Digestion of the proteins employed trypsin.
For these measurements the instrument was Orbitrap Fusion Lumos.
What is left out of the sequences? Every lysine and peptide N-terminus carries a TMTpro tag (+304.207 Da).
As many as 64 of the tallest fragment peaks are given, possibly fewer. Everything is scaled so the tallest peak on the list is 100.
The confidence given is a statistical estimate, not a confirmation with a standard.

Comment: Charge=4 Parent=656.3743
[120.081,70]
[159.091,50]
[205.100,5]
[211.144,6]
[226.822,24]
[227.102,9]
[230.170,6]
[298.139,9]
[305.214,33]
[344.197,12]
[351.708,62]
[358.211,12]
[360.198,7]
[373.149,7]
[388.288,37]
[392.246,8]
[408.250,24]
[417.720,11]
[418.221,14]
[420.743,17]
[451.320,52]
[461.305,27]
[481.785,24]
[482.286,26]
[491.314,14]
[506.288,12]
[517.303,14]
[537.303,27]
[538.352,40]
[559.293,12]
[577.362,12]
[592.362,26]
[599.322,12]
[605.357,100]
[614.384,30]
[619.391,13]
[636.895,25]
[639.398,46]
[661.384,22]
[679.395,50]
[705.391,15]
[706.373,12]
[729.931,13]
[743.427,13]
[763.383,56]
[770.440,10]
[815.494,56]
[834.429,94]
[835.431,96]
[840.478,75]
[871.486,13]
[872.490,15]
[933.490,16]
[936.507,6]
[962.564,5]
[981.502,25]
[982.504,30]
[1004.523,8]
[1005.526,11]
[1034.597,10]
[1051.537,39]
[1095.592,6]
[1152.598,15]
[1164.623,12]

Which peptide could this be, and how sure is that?
1. SVTSWADLWKPEYK | very strong

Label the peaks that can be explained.
159.09	W immonium
305.21	whole tag
373.15	int WAD
392.25	b1
420.74	y4++
451.32	y1
491.31	b2
592.36	b3
614.38	y2
636.90	y5++
661.38	b4-H2O
679.40	b4
729.93	y6++
743.43	y3
840.48	y4
936.51	b6
1051.54	b7
1164.62	b8
Further peaks fit a co-eluting peptide: MTPAEFITMTSK/3 at m/z 655.69, with b2 537.30, y2 538.35, y3 639.40, b4 705.39, y4 770.44, y5 871.49, b6 981.50